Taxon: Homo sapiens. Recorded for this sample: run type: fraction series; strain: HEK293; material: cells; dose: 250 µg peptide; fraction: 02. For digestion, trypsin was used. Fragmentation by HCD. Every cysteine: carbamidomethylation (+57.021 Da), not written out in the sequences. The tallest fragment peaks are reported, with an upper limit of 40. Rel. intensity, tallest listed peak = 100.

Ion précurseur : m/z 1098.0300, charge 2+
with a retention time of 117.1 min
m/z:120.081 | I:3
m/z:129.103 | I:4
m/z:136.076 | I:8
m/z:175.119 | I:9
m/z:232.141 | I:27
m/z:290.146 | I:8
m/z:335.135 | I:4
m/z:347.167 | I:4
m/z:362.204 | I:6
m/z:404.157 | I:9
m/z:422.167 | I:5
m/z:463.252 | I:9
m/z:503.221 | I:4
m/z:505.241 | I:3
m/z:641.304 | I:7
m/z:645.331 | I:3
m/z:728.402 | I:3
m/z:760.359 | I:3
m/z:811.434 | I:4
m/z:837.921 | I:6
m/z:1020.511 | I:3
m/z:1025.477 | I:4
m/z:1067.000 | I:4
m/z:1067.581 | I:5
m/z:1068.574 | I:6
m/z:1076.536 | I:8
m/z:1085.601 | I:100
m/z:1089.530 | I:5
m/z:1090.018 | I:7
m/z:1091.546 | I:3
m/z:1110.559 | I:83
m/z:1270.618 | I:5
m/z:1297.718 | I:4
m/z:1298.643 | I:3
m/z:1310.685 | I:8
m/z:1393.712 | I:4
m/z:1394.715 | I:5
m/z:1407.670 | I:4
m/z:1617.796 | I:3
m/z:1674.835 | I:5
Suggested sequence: (carb)-GAYSVGPLHSDLEYTVTSQK
Assignment confidence: 90%
Modified residues: carbamylation on the N-terminus; Formula: C96H147N25O34; Theoretical neutral mass: 2194.0542 Da; Error: -4.0 ppm; Explained intensity: 18%; Bond coverage: 7 of 19; Observed mass: 2194.045 Da; Residues the ladder does not order: G1-Y3, G6-L8, S10-V16, S18-K20
Peak annotations:
m/z:120.081 | I:3 | id:unknown
m/z:129.103 | I:4 | id:y1-18
m/z:136.076 | I:8 | id:imm Y
m/z:175.119 | I:9 | id:unknown
m/z:232.141 | I:27 | id:unknown
m/z:290.146 | I:8 | id:unknown
m/z:335.135 | I:4 | id:b3
m/z:347.167 | I:4 | id:unknown
m/z:362.204 | I:6 | id:y3
m/z:404.157 | I:9 | id:b4-18
m/z:422.167 | I:5 | id:b4
m/z:463.252 | I:9 | id:y4
m/z:503.221 | I:4 | id:b5-18
m/z:505.241 | I:3 | id:unknown
m/z:641.304 | I:7 | id:unknown
m/z:645.331 | I:3 | id:unknown
m/z:728.402 | I:3 | id:unknown
m/z:760.359 | I:3 | id:unknown
m/z:811.434 | I:4 | id:unknown
m/z:837.921 | I:6 | id:y15(2+)
m/z:1020.511 | I:3 | id:unknown
m/z:1025.477 | I:4 | id:unknown
m/z:1067.000 | I:4 | id:unknown
m/z:1067.581 | I:5 | id:unknown
m/z:1068.574 | I:6 | id:unknown
m/z:1076.536 | I:8 | id:unknown
m/z:1085.601 | I:100 | id:unknown
m/z:1089.530 | I:5 | id:parent-17(2+)
m/z:1090.018 | I:7 | id:unknown
m/z:1091.546 | I:3 | id:unknown
m/z:1110.559 | I:83 | id:unknown
m/z:1270.618 | I:5 | id:y11
m/z:1297.718 | I:4 | id:unknown
m/z:1298.643 | I:3 | id:unknown
m/z:1310.685 | I:8 | id:unknown
m/z:1393.712 | I:4 | id:unknown
m/z:1394.715 | I:5 | id:unknown
m/z:1407.670 | I:4 | id:y12
m/z:1617.796 | I:3 | id:unknown
m/z:1674.835 | I:5 | id:y15